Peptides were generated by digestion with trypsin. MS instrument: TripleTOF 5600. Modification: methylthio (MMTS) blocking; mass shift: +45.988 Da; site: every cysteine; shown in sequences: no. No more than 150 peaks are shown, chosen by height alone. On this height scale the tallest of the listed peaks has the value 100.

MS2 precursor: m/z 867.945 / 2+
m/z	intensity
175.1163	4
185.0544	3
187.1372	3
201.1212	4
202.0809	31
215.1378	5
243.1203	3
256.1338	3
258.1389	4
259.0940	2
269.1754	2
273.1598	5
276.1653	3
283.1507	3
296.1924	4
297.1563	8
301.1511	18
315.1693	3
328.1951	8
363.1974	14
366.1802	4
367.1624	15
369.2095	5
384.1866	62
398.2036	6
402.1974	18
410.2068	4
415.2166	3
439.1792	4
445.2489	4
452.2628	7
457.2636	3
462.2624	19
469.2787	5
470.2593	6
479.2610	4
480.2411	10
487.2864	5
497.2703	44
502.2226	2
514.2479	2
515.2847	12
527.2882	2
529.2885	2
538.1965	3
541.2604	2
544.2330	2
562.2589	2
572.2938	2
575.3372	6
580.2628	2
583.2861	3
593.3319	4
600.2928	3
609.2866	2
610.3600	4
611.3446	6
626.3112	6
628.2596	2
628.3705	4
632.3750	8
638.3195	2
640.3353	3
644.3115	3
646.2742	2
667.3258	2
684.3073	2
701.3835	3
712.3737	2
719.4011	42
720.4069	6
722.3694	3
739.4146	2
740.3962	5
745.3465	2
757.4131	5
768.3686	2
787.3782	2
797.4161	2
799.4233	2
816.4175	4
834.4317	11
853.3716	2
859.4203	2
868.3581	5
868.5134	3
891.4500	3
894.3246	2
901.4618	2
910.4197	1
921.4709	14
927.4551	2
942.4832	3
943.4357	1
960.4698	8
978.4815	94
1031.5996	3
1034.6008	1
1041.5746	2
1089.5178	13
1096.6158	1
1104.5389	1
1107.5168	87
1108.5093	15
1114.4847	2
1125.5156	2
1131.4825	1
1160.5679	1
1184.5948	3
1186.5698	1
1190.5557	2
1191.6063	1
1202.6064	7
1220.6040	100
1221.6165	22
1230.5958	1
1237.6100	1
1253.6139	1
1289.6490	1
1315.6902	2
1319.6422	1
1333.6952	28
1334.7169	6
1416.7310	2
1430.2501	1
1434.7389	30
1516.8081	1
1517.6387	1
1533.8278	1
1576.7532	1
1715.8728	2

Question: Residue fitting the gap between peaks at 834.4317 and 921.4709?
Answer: Gap 87.0392: serine (S), residue mass 87.0320.

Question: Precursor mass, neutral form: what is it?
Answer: 1733.875 Da = 2 × (m/z − 1.00728).

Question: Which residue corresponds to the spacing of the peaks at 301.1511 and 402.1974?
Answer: Gap 101.0463: threonine (T), residue mass 101.0477.

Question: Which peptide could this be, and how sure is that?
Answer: SNVTIIEGSDSGIVSTR (0.99)

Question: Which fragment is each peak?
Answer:
ion	m/z
y1	175.1163
y2	276.1653
y3	363.1974
y4	462.2624
y6	632.3750
y7	719.4011
y8	834.4317
y9	921.4709
y10	978.4815
y11	1107.5168
y12	1220.6040
y13	1333.6952
y14	1434.7389
y15	1533.8278
b2	202.0809
b3	301.1511
b4	402.1974
b5	515.2847
b6	628.3705
b7	757.4131
b9	901.4618
y4-NH3	445.2489
y7-H2O	701.3835
y8-H2O	816.4175
y10-H2O	960.4698
y11-H2O	1089.5178
y12-H2O	1202.6064
y13-H2O	1315.6902
y14-H2O	1416.7310
y15-NH3	1516.8081
b2-NH3	185.0544
b4-H2O	384.1866
b5-H2O	497.2703
b6-H2O	610.3600
b6-NH3	611.3446
b7-NH3	740.3962
b8-NH3	797.4161
a3	273.1598
a5	487.2864
p-NH3^2	859.4203
internal VT	201.1212
internal TI	215.1378
internal TIIE	457.2636
y7 isotope	720.4069
y12 isotope	1221.6165

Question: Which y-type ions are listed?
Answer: y1, y2, y3, y4, y6, y7, y8, y9, y10, y11, y12, y13, y14 and y15.